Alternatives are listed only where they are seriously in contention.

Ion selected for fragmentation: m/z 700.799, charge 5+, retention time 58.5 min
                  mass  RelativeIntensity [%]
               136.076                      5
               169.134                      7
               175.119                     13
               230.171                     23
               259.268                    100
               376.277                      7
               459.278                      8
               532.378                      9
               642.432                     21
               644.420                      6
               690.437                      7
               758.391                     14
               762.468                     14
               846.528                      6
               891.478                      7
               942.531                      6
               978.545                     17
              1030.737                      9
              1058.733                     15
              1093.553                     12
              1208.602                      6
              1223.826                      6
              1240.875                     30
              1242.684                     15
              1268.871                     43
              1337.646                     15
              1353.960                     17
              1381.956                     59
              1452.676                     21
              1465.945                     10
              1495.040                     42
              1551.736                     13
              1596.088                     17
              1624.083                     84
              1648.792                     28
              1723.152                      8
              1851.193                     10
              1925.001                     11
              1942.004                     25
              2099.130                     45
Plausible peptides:
1) (tmt)-K(tmt)NK(tmt)PILLEVEPVDEDDTDTEK(tmt)R 99%
PTMs: a TMT 6/10/11-plex tag on the N-terminus, a TMT 6/10/11-plex tag on K1, a TMT 6/10/11-plex tag on K3 and a TMT 6/10/11-plex tag on K21
Protein: Putative acetyltransferase YjbC (yjbC, O31601)
Observed mass: 3498.959 Da
Order not shown by the fragments: K1-K3, P4-I5, T17-D18, T19-E20
Annotation:
mz,ion
175.119,y1
532.378,y2
762.468,y4
978.545,y6
1208.602,y8
1337.646,y9
1452.676,y10
1551.736,y11
1648.792,y12
1058.733,b3
1268.871,b5
1381.956,b6
1495.040,b7
1624.083,b8
1723.152,b9
1030.737,a3
1240.875,a5
1353.960,a6
1596.088,a8
230.171,intact tag

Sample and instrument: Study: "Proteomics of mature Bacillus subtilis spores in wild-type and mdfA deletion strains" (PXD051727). Organism(s): Bacillus subtilis PY79. Sample conditions: strain: PY79; material: mature spores; extract: high pH reversed-phase peptide fraction; fraction: 4. The sample was digested using trypsin. For these measurements the instrument was Orbitrap Fusion.